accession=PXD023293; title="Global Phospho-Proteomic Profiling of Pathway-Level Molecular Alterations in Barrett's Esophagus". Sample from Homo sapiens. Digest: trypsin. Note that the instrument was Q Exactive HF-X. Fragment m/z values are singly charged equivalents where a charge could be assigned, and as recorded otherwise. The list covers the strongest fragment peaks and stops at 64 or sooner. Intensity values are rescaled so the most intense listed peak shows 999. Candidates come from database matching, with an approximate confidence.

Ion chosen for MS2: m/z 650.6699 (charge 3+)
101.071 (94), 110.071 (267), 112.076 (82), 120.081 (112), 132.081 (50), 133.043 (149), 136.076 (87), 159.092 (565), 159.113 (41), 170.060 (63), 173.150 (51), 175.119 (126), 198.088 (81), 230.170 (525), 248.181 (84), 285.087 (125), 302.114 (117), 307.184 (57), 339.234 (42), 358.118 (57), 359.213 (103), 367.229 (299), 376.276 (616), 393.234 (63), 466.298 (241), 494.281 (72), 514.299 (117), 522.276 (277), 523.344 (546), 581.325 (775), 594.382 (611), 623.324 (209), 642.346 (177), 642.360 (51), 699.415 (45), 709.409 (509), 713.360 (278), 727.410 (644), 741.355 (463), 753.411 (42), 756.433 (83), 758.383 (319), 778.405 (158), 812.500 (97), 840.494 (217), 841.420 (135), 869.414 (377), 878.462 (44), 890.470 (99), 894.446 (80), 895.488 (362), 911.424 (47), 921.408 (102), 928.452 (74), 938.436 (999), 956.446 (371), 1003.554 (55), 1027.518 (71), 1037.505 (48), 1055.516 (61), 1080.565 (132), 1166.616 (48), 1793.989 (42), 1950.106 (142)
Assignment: [TMT6plex]-HVDC[Carbamidomethyl]QSVWDAFK[TMT6plex], probability 0.99
PTMs: a TMT 6/10/11-plex tag on the N-terminus, carbamidomethylation on C4 and a TMT 6/10/11-plex tag on K12 | Chemical formula: C82[13C]8H134N20[15N]2O24S | Error: +0.4 ppm | Matched intensity: 67% | Bonds covered: 11 of 11 | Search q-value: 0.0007 | Protein match: ADP-ribosyl cyclase/cyclic ADP-ribose hydrolase 1 (CD38, P28907) | Position in protein: 79-90
What each peak is: 938.44 [b6-H2O] | 581.33 [b3] | 376.28 [y1] | 594.38 [y3] | 159.09 [immonium W] | 523.34 [y2] | 230.17 [intact tag] | 709.41 [y4] | 741.36 [b4] | 869.41 [b5] | 956.45 [b6] | 895.49 [y5] | 367.23 [b1] | 713.36 [a4] | 110.07 [immonium H] | 466.30 [b2] | 133.04 [immonium C(cam)] | 841.42 [a5] | 302.11 [WD internal] | 120.08 [immonium F] | 101.07 [immonium Q] | 928.45 [a6] | 1027.52 [a7] | 1055.52 [b7] | 1037.51 [b7-H2O] | 878.46 [y5-NH3] | 339.23 [a1]